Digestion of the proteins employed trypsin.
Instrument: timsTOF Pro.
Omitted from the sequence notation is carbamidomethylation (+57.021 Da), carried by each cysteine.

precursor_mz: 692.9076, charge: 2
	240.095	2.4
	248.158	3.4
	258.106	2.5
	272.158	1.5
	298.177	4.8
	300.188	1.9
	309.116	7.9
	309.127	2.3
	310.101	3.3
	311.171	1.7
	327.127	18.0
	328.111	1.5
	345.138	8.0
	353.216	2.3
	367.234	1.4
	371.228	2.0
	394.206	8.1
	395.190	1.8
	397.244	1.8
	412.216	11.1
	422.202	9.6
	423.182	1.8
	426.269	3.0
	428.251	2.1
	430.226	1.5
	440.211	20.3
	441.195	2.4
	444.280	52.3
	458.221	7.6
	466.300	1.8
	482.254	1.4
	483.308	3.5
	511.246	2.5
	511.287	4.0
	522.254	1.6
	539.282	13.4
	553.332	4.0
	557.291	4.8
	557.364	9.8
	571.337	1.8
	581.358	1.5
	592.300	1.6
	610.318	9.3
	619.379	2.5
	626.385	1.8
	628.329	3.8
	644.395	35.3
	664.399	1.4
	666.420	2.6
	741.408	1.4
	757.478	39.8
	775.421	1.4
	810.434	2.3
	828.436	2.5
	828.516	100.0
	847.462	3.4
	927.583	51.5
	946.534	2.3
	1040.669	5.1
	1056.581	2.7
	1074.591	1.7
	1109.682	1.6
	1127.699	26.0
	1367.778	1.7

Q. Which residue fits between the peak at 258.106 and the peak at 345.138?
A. The residue matching the gap of 87.032 is serine (S), residue mass 87.032.

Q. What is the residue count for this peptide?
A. 13 amino acid residues.

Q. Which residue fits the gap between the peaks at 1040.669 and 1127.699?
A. The peaks are 87.030 apart, matching serine (S) with residue mass 87.032.

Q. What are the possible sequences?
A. EQSLVALSLPVTK, confident

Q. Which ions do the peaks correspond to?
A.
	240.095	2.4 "b2-H2O"
	248.158	3.4 "y2"
	258.106	2.5 "b2"
	272.158	1.5 "int ALS"
	298.177	4.8 "int SLP"
	300.188	1.9 "int SLV"
	309.116	7.9 "none"
	309.127	2.3 "none"
	310.101	3.3 "none"
	311.171	1.7 "none"
	327.127	18.0 "b3-H2O"
	328.111	1.5 "b3-NH3"
	345.138	8.0 "b3"
	353.216	2.3 "none"
	367.234	1.4 "none"
	371.228	2.0 "int SLVA"
	394.206	8.1 "none"
	395.190	1.8 "none"
	397.244	1.8 "int SLPV"
	412.216	11.1 "none"
	422.202	9.6 "none"
	423.182	1.8 "none"
	426.269	3.0 "y4-H2O"
	428.251	2.1 "int QSLV"
	430.226	1.5 "a4"
	440.211	20.3 "b4-H2O"
	441.195	2.4 "b4-NH3"
	444.280	52.3 "y4"
	458.221	7.6 "b4"
	466.300	1.8 "none"
	482.254	1.4 "none"
	483.308	3.5 "none"
	511.246	2.5 "none"
	511.287	4.0 "none"
	522.254	1.6 "none"
	539.282	13.4 "b5-H2O"
	553.332	4.0 "none"
	557.291	4.8 "b5"
	557.364	9.8 "y5"
	571.337	1.8 "none"
	581.358	1.5 "none"
	592.300	1.6 "none"
	610.318	9.3 "b6-H2O"
	619.379	2.5 "y12-H2O(2+)"
	626.385	1.8 "y6-H2O"
	628.329	3.8 "b6"
	644.395	35.3 "y6"
	664.399	1.4 "none"
	666.420	2.6 "none"
	741.408	1.4 "b7"
	757.478	39.8 "y7"
	775.421	1.4 "none"
	810.434	2.3 "b8-H2O"
	828.436	2.5 "b8"
	828.516	100.0 "y8"
	847.462	3.4 "none"
	927.583	51.5 "y9"
	946.534	2.3 "none"
	1040.669	5.1 "y10"
	1056.581	2.7 "none"
	1074.591	1.7 "none"
	1109.682	1.6 "y11-H2O"
	1127.699	26.0 "y11"
	1367.778	1.7 "none"

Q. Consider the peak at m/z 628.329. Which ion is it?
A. The signal at m/z 628.329 corresponds to b6, namely the first 6 residues (EQSLVA), charge 1+.

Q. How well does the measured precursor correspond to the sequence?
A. The m/z calculates to 692.9059, so the error is +2.4 ppm.

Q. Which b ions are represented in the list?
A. b2, b3, b4, b5, b6, b7 and b8.

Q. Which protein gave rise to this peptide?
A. Complement C3-like (LOC113049957, A0A6P6K7X6, Carassius auratus), residues 502 to 514; the same sequence is also encoded elsewhere (other genes: 1).